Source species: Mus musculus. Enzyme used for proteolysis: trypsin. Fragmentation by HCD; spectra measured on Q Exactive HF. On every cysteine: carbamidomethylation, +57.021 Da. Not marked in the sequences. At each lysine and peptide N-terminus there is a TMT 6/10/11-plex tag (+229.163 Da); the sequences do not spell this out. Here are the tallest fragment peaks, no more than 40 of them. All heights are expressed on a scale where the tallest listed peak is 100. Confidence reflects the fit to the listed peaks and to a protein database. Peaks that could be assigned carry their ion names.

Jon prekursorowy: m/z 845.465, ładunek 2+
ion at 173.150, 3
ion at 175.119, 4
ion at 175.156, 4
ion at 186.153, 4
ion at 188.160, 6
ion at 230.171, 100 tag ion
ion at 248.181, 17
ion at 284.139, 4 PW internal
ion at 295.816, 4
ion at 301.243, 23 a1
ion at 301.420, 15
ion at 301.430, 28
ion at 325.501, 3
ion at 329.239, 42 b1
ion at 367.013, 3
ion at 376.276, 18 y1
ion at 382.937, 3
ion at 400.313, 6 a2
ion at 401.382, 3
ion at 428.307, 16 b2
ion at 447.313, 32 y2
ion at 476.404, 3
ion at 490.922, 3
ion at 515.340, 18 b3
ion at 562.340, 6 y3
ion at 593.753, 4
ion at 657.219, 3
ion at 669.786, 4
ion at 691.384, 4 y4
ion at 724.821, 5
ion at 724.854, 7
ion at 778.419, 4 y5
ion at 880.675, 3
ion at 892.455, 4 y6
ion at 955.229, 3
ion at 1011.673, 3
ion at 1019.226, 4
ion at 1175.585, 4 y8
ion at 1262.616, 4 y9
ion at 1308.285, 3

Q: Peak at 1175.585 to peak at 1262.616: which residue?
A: A gap of 87.031 fits serine (S), residue mass 87.032.

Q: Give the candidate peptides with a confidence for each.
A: {"VVSPWNSEDAK": "high, 99%"}